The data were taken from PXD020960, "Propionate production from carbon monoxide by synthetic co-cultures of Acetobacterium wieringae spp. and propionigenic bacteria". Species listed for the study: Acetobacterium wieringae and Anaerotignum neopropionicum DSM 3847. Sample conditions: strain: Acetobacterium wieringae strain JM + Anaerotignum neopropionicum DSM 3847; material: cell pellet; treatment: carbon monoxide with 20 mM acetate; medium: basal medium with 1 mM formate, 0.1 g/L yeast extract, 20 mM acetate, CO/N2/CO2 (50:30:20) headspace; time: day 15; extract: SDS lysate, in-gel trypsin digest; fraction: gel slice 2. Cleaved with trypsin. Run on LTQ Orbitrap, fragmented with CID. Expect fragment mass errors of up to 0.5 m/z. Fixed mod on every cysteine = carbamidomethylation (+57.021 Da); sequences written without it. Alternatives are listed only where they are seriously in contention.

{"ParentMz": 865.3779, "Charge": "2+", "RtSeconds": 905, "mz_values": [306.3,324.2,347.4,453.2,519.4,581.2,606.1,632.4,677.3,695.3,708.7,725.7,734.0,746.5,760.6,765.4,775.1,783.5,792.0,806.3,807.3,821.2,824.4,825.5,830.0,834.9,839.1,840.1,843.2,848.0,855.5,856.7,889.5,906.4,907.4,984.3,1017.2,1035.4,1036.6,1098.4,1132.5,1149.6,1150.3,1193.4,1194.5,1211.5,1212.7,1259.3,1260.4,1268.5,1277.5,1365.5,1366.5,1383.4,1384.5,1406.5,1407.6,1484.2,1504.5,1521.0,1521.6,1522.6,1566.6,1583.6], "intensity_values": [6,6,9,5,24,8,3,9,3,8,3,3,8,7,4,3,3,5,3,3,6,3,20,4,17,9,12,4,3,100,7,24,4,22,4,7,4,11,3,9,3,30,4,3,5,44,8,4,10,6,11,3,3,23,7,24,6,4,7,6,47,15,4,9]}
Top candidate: AHDEQNECNIGDTVK
Probability: 0.99
Other contenders: n/a
Modifications: only the fixed ones
Formula: C68H108N22O29S
Calculated mass: 1728.7373 Da
Mass error: +2.3 ppm
Share of listed intensity explained: 66%
From protein: Small ribosomal subunit protein uS17 (rpsQ, A0A1F2PMA3)
Residues: 48-62
Species: Acetobacterium wieringae
Neutral mass: 1728.741 Da
Residues the ladder does not order: T13-V14
Peak identities:
- 306.3: b3-H2O
- 324.2: b3
- 347.4: y3
- 453.2: b4
- 519.4: y5
- 581.2: b5
- 632.4: y6
- 677.3: b6-H2O
- 695.3: b6
- 746.5: y7
- 806.3: b7-H2O
- 807.3: b7-NH3
- 824.4: b7
- 825.5: b7 13C
- 830.0: y14++
- 889.5: y8-NH3
- 906.4: y8
- 907.4: y8 13C
- 984.3: b8
- 1035.4: y9
- 1036.6: y9 13C
- 1098.4: b9
- 1132.5: y10-NH3
- 1149.6: y10
- 1193.4: b10-H2O
- 1194.5: b10-NH3
- 1211.5: b10
- 1212.7: b10 13C
- 1268.5: b11
- 1277.5: y11
- 1365.5: b12-H2O
- 1366.5: b12-NH3
- 1383.4: b12
- 1384.5: b12 13C
- 1406.5: y12
- 1407.6: y12 13C
- 1521.6: y13
- 1522.6: y13 13C
- 1566.6: b14-NH3
- 1583.6: b14